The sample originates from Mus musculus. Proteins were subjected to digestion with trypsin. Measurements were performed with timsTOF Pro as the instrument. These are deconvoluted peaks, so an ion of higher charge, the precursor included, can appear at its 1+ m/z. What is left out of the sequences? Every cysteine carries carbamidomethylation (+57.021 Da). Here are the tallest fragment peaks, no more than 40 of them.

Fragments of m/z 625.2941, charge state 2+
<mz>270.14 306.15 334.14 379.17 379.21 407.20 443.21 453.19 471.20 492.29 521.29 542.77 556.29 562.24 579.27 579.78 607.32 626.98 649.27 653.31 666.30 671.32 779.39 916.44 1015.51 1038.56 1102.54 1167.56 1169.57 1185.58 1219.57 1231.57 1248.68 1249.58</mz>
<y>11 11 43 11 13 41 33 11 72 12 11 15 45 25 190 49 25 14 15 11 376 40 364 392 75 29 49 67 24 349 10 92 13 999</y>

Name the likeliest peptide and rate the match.
M(ox)SVHLSPCFR - 99%

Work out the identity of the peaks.
b3-CH4SO+ at 270.14 | b3+ at 334.14 | b4-CH4SO+ at 407.20 | a4+ at 443.21 | b4-H2O+ at 453.19 | b4+ at 471.20 | y9-H2O++ at 542.77 | y4-NH3+ at 562.24 | y4+ at 579.27 | b6-CH4SO+ at 607.32 | y5-NH3+ at 649.27 | b6-H2O+ at 653.31 | y5+ at 666.30 | b6+ at 671.32 | y6+ at 779.39 | y7+ at 916.44 | y8+ at 1015.51 | y9+ at 1102.54 | parent+ at 1249.58

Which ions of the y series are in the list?
y4, y5, y6, y7, y8 and y9.

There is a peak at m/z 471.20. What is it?
The peak at m/z 471.20 is the ion b4+, which here means the first 4 residues (MSVH), charge 1+.

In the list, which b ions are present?
b3, b4 and b6.

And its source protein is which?
Small ribosomal subunit protein uS17 (Rps11, P62281), residues 109 to 118; it is shared, with other genes numbering 1.